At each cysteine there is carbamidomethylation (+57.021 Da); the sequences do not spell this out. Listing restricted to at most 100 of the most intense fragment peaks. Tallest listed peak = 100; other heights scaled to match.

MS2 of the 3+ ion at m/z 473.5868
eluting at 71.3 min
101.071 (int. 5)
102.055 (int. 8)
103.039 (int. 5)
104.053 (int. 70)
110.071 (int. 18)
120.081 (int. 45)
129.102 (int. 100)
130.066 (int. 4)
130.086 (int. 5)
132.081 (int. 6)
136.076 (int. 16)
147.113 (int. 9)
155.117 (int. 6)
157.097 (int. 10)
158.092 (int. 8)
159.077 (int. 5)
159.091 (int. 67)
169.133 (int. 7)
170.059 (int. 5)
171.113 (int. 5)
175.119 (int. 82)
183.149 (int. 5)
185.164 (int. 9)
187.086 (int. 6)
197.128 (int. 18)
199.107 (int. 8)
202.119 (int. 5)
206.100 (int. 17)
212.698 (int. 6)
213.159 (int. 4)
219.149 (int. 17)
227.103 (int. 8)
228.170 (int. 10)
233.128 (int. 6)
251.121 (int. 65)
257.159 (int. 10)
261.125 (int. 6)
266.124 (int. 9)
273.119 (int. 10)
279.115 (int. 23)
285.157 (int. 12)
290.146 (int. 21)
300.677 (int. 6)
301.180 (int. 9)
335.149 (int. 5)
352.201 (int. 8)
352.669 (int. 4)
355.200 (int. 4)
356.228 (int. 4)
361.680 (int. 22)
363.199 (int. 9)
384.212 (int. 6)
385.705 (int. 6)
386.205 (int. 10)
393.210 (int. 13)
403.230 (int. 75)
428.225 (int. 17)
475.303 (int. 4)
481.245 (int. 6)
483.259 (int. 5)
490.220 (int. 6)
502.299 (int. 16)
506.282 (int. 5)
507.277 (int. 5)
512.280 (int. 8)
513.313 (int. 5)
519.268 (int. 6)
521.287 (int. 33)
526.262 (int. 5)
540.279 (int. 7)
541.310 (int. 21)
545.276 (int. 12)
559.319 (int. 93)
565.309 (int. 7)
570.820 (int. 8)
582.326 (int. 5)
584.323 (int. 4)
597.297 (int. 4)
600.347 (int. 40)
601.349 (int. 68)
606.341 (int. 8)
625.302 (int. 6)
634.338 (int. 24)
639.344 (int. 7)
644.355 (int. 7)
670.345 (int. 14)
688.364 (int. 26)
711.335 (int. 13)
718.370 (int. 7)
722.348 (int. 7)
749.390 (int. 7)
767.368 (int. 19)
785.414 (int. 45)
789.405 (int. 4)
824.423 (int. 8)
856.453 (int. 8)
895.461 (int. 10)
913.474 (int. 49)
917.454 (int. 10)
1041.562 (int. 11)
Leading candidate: MFVKGAPEGVIDR (prob. 99%)
Error: -0.1 ppm; Intensity explained: 62%; Bond coverage: 12 of 12; Order not shown by the fragments: none
Annotated peaks: 175.119 = y1, 290.146 = y2, 403.230 = y3, 202.119 = y3^2, 502.299 = y4, 559.319 = y5, 688.364 = y6, 785.414 = y7, 393.210 = y7^2, 856.453 = y8, 913.474 = y9, 1041.562 = y10, 521.287 = y10^2, 570.820 = y11^2, 644.355 = y12^2, 279.115 = b2, 506.282 = b4, 634.338 = b6, 917.454 = b9, 565.309 = b11^2, 158.092 = y1-NH3, 273.119 = y2-NH3, 386.205 = y3-NH3, 541.310 = y5-H2O, 670.345 = y6-H2O, 895.461 = y9-H2O, 512.280 = y10-H2O^2, 251.121 = a2, 606.341 = a6, 129.102 = internal-GV-CO, 157.097 = internal-GV, 185.164 = internal-VI-CO, 199.107 = internal-PE-CO, 213.159 = internal-VI, 227.103 = internal-PE, 228.170 = internal-VK, 257.159 = internal-KGA, 356.228 = internal-VKGA, 102.055 = imm. E, 104.053 = imm. M, 120.081 = imm. F

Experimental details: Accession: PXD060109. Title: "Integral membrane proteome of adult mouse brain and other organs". The sample was obtained from Mus musculus. The sample: genotype: wild type; material: skeletal muscle; extract: integral membrane fraction (carbonate-extracted); time: adult. Enzymatic digestion was performed using trypsin.